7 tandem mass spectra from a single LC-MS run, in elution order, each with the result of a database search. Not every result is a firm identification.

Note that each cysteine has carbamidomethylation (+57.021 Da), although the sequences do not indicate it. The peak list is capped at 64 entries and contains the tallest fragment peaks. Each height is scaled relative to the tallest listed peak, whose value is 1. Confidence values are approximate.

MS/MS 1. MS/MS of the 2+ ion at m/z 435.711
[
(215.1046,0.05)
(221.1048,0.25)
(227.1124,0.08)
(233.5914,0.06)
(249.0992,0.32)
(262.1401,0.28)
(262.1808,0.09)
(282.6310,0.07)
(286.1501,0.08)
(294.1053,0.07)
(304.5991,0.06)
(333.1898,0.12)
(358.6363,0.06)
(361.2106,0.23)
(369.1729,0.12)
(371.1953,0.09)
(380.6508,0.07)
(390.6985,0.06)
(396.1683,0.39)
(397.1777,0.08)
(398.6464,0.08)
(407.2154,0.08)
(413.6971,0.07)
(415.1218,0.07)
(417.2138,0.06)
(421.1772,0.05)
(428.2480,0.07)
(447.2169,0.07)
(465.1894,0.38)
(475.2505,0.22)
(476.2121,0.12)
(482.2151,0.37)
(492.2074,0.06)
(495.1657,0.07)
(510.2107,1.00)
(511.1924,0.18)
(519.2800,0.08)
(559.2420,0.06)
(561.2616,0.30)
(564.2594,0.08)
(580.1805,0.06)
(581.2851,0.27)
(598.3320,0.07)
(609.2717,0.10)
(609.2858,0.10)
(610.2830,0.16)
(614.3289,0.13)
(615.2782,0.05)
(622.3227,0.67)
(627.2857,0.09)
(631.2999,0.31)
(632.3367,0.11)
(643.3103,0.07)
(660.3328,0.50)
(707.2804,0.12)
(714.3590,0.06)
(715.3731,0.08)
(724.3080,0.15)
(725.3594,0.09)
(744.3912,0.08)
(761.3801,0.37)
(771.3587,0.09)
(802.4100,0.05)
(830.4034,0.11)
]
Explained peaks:
- 221.1048: a2
- 249.0992: b2
- 262.1401: y2
- 361.2106: y3
- 396.1683: b3
- 475.2505: y4
- 482.2151: a4
- 492.2074: b4-H2O
- 510.2107: b4
- 622.3227: y5
- 707.2804: b6-NH3
- 724.3080: b6
First choice: (-17.03)-QHFNVDK (strong)
Modified residues: cyclisation to pyroglutamate on the N-terminus

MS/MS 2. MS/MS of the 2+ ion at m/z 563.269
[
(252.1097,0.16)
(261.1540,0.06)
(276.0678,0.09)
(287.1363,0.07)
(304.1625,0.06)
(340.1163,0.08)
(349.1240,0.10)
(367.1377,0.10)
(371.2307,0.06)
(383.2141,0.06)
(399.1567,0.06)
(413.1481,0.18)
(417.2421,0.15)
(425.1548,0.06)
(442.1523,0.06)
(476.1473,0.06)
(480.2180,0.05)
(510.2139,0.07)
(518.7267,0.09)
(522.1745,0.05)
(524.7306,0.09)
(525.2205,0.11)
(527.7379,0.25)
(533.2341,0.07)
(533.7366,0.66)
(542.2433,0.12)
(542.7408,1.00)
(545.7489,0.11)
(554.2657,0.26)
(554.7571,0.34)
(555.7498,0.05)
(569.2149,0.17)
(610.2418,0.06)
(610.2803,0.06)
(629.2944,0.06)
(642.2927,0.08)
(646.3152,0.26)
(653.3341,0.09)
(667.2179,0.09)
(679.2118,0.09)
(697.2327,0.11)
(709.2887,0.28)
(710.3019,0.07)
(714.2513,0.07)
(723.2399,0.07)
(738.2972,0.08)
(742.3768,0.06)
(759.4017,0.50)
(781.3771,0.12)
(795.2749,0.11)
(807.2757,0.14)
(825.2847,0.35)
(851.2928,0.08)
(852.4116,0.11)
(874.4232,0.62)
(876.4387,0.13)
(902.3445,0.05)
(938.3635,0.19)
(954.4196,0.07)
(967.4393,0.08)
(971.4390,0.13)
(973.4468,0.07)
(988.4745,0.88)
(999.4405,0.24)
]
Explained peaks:
- 252.1097: b2
- 287.1363: y2-NH3
- 304.1625: y2
- 349.1240: b3-H2O
- 367.1377: b3
- 417.2421: y3
- 480.2180: b4
- 554.2657: precursor-H2O(2+)
- 554.7571: precursor-NH3(2+)
- 629.2944: y5-NH3
- 646.3152: y5
- 709.2887: b6
- 742.3768: y6-NH3
- 759.4017: y6
- 874.4232: y7
- 971.4390: y8-NH3
- 988.4745: y8
First choice: HNDINDLER (very strong)
Modified residues: none

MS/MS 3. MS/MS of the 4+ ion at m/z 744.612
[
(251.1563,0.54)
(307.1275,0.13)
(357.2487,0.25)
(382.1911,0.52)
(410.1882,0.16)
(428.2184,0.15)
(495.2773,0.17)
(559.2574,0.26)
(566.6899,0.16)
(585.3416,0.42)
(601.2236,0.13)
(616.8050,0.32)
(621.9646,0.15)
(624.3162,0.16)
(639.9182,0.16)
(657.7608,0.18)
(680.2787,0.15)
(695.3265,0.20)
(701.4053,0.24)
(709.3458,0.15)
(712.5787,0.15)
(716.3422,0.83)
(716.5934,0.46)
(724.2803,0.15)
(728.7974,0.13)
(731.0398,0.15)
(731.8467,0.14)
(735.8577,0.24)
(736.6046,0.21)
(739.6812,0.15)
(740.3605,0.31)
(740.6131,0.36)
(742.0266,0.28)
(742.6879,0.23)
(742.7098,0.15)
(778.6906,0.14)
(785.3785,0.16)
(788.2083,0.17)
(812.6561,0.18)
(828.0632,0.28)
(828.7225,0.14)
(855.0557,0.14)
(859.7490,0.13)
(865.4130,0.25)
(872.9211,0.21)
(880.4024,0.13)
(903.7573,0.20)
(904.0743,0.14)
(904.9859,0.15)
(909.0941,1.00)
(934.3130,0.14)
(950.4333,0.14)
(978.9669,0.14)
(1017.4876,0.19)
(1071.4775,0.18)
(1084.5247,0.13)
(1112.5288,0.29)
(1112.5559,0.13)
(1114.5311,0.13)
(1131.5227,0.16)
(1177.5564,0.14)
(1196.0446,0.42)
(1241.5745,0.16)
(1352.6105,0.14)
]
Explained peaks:
- 382.1911: b3
- 495.2773: b4
- 585.3416: y4
- 624.3162: b5
- 709.3458: b13(2+)
- 716.3422: y24(4+)
- 716.5934: y24(4+) iso1
- 740.3605: precursor-NH3(4+)
- 740.6131: precursor-NH3(4+) iso1
- 742.0266: y19(3+)
- 865.4130: y22(3+)
- 872.9211: y14(2+)
- 909.0941: y23(3+)
- 1112.5288: y19(2+)
- 1196.0446: b21(2+)
First choice: LHMLEQGPSTHVSCNREEGLDFYKK (strong)
Modified residues: only the fixed ones

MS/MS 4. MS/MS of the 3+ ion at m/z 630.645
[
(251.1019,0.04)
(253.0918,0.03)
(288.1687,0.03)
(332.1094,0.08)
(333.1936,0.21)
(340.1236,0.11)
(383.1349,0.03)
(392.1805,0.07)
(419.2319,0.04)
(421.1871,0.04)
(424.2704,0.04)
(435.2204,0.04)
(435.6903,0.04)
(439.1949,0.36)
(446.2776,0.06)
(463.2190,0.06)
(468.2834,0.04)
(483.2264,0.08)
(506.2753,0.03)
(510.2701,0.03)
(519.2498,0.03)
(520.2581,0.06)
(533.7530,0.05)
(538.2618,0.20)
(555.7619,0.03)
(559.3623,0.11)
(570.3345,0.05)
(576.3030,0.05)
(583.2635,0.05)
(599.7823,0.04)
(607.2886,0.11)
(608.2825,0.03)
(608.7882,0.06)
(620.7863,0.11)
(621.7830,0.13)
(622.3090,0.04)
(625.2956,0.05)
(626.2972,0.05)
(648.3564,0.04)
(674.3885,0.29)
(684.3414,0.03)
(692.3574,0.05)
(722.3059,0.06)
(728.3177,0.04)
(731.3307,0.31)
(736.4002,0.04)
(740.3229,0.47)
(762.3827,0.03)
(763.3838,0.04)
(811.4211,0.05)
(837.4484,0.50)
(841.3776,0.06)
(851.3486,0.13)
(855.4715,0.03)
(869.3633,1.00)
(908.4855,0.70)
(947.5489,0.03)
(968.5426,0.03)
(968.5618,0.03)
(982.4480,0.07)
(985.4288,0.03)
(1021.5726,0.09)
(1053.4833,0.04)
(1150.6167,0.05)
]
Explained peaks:
- 253.0918: b2
- 332.1094: int. SDE
- 333.1936: y2
- 340.1236: b3
- 392.1805: int. YDL
- 419.2319: y6(2+)
- 421.1871: b4-H2O
- 439.1949: b4
- 446.2776: y3
- 463.2190: int. IAYD
- 510.2701: a5
- 520.2581: b5-H2O
- 538.2618: b5
- 559.3623: y4
- 599.7823: b11-H2O(2+)
- 607.2886: b6-H2O
- 608.7882: b11(2+)
- 625.2956: b6
- 674.3885: y5
- 722.3059: b7-H2O
- 740.3229: b7
- 837.4484: y6
- 851.3486: b8-H2O
- 869.3633: b8
- 908.4855: y7
- 982.4480: b9
- 1021.5726: y8
- 1053.4833: b10
- 1150.6167: y9
First choice: HDSVVSDEIAYDLLWK (very strong)
Modified residues: none

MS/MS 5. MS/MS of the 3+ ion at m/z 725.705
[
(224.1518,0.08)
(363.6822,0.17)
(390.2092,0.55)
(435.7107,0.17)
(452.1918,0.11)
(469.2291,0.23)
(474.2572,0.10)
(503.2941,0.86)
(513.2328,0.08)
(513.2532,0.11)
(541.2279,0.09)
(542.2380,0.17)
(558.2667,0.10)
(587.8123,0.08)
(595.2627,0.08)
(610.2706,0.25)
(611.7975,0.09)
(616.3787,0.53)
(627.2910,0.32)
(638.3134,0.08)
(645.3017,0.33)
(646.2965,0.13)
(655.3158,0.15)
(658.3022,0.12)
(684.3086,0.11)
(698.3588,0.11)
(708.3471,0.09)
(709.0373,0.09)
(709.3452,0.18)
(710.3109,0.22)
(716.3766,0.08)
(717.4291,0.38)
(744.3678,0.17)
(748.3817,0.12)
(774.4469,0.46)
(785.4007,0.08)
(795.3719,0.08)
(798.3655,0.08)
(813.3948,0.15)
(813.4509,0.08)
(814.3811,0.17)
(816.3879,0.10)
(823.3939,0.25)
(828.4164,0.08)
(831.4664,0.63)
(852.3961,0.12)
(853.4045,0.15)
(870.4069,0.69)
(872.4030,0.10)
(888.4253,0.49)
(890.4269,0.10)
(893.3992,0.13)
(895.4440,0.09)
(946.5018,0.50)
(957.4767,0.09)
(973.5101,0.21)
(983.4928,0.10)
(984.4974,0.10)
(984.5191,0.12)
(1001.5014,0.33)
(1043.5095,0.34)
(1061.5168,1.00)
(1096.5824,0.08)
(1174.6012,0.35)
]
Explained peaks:
- 390.2092: y4
- 503.2941: y5
- 558.2667: b5
- 587.8123: y12(2+)
- 616.3787: y6
- 627.2910: b6-H2O
- 645.3017: b6
- 716.3766: y15(2+)
- 717.4291: y7
- 744.3678: b7
- 774.4469: y8
- 813.3948: b8-H2O
- 813.4509: y9-H2O
- 814.3811: b8-NH3
- 831.4664: y9
- 870.4069: b9-H2O
- 888.4253: b9
- 946.5018: y10
- 973.5101: a10
- 983.4928: b10-H2O
- 984.4974: b10-NH3
- 1001.5014: b10
- 1043.5095: y11-H2O
- 1061.5168: y11
- 1096.5824: b11-H2O
- 1174.6012: y12
First choice: QATWASVSGILDDGGTIIGSAR (very strong)
Modified residues: none

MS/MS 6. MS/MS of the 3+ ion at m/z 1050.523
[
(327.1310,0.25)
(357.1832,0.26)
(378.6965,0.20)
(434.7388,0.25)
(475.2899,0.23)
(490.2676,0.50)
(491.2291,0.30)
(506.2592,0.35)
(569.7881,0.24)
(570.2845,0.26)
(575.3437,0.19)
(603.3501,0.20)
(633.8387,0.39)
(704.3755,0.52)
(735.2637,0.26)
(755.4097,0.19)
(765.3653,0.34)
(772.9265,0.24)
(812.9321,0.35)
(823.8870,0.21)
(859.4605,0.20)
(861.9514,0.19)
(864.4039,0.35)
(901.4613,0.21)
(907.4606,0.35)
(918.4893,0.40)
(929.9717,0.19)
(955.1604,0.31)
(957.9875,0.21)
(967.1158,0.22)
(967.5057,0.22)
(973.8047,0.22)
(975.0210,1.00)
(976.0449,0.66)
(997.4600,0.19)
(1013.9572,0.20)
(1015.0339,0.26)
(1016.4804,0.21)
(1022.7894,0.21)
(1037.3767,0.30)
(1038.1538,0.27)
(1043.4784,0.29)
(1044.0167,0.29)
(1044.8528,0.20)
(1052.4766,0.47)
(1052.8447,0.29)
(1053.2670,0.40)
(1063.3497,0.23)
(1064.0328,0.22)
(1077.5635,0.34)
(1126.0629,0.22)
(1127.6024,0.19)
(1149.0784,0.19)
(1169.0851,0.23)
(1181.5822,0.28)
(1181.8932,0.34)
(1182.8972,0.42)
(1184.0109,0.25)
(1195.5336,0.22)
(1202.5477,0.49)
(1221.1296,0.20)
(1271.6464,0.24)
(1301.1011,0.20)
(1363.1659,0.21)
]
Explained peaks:
- 569.7881: b9(2+)
- 570.2845: b9(2+) iso1
- 704.3755: b12(2+)
- 765.3653: y14(2+)
- 975.0210: b17(2+)
- 997.4600: y9
- 1044.8528: precursor-NH3(3+)
First choice: FQEHLQLQNVGINVTNIGFSSLTMESDK (weak)

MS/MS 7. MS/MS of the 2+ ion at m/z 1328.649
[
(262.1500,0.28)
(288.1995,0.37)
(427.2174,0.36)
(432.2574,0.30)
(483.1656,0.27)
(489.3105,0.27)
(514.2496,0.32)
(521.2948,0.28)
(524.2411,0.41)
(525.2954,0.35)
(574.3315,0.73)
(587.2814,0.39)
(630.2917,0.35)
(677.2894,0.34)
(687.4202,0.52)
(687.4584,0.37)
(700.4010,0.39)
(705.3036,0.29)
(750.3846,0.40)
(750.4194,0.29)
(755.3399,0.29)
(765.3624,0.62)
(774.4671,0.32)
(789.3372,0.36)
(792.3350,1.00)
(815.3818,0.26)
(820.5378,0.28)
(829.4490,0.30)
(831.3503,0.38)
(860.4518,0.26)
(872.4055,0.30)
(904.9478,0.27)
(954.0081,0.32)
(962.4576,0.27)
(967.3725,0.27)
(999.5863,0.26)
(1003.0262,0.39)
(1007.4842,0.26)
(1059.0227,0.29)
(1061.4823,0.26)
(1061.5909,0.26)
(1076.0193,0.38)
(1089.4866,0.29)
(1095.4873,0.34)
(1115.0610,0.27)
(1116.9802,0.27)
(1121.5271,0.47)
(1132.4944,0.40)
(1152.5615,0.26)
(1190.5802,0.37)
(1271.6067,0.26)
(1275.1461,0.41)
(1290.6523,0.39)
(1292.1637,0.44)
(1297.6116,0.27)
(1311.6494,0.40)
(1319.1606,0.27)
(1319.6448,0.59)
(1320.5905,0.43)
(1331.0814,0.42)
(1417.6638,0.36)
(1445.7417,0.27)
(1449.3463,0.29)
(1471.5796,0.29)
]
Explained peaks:
- 262.1500: y2
- 432.2574: y4
- 524.2411: b5-H2O
- 574.3315: y6
- 687.4202: y7
- 705.3036: b6
- 792.3350: b7
- 1319.6448: precursor-H2O(2+)
First choice: DPESIYSFCLNSMNPTLLAAGLSR (strong)
Modified residues: only the fixed ones

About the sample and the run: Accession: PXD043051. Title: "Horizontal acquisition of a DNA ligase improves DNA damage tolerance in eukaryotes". Sample organism: Adineta vaga. Conditions of this sample: material: whole animal soluble protein extract. The peptides result from digestion with trypsin. Acquired on timsTOF Pro.